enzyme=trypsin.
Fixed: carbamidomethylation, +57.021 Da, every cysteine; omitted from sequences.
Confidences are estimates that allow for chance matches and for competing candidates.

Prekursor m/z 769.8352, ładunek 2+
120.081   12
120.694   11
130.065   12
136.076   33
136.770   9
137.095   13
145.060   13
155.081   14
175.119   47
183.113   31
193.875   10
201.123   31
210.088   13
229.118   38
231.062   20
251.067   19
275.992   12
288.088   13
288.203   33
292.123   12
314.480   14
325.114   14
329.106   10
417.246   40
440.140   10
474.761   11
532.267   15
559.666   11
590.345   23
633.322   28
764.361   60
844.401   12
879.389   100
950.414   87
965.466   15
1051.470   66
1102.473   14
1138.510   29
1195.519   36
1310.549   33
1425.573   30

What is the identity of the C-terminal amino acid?
Arginine (R)

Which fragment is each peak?
- 145.06: int(GS)
- 175.12: y1
- 201.12: a2
- 229.12: b2
- 231.06: int(DD)
- 288.20: y2
- 417.25: y3
- 532.27: y4
- 633.32: y5
- 764.36: y6
- 879.39: y7
- 950.41: y8
- 1051.47: y9
- 1138.51: y10
- 1195.52: y11
- 1310.55: y12
- 1425.57: y13

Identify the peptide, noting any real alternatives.
  LDDGSTADMTDELR (confidence 0.99)